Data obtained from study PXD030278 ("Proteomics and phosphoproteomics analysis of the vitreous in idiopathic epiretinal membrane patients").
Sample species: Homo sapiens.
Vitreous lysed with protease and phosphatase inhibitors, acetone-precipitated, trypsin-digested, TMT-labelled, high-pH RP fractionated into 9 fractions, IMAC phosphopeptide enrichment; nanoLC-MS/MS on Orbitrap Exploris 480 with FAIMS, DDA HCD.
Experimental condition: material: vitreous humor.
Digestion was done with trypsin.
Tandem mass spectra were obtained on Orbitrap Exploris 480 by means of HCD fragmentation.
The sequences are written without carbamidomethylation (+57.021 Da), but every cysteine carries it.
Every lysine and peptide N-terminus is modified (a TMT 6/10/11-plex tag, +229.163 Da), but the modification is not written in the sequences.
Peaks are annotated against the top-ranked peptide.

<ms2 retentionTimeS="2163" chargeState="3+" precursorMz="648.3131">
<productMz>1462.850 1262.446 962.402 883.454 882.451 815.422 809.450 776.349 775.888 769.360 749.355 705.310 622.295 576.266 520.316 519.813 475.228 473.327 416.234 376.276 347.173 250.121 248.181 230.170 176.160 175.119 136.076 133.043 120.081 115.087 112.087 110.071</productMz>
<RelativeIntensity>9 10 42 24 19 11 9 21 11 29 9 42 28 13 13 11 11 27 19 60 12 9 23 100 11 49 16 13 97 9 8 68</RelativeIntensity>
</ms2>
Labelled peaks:
175.12: y_1 +R
347.17: y_3 +GD
475.23: y_4 +Q
622.30: y_5 +F
769.36: y_6 +F
882.45: y_7 +L
416.23: b_2 +GE
576.27: b_3 +C
705.31: b_4 +Q[+0.9840]
776.35: b_5 +A
962.40: b_7 +EG
112.09: Imm-R-NH3
120.08: Imm-F
133.04: Imm-C(cam)
230.17: whole tag
Rank 1: GECQ[+0.9840]AEGVLFFQGDR
Conf.: confident
PTMs: deamidation on Q4; Monoisotopic mass: 1941.9094 Da; Precursor error: +4.2 ppm; Bonds covered: 11 of 14; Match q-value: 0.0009; Source protein: Hemopexin (HPX, P02790); Protein's organism: Homo sapiens; Neutral mass: 1941.917 Da; Order not shown by the fragments: G1-E2, E6-G7, G13-D14